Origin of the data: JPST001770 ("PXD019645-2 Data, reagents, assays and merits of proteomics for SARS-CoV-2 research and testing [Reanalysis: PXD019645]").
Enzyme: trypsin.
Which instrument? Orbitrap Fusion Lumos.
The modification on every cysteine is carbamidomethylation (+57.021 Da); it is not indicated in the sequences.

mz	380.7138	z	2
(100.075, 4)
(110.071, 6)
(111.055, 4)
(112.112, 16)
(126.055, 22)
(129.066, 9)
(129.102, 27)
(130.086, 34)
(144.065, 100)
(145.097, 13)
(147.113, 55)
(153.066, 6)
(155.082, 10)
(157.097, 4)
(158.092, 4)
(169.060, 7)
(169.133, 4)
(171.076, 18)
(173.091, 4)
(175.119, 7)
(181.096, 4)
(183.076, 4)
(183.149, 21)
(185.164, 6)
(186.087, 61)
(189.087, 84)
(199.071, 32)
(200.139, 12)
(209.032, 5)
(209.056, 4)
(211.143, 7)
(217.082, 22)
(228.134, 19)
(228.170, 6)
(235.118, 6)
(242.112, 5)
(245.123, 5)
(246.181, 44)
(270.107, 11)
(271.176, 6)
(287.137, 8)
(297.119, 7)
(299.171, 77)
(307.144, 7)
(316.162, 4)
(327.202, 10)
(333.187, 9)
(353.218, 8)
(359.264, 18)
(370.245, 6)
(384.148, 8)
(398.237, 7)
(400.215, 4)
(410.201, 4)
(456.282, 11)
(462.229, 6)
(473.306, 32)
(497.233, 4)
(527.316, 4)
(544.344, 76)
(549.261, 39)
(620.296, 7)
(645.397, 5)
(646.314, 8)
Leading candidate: DTANLVK
Confidence: secure, 99%
Mods: none
Elemental formula: C32H57N9O12
Monoisotopic mass: 759.4127 Da
Precursor mass error: +0.5 ppm
Intensity explained: 64%
Cleavages seen: 6 of 6
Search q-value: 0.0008
Fragment ions: 147.113 is y1 | 246.181 is y2 | 359.264 is y3 | 473.306 is y4 | 544.344 is y5 | 645.397 is y6 | 217.082 is b2 | 129.102 is y1-H2O | 130.086 is y1-NH3 | 228.170 is y2-H2O | 456.282 is y4-NH3 | 527.316 is y5-NH3 | 199.071 is b2-H2O | 270.107 is b3-H2O | 384.148 is b4-H2O | 497.233 is b5-H2O | 189.087 is a2 | 145.097 is int TA-CO | 155.082 is int TA-H2O | 158.092 is int AN-CO | 173.091 is int TA | 186.087 is int AN | 200.139 is int NL-CO | 228.134 is int NL | 287.137 is int TAN | 299.171 is int ANL | 327.202 is int NLV | 398.237 is int ANLV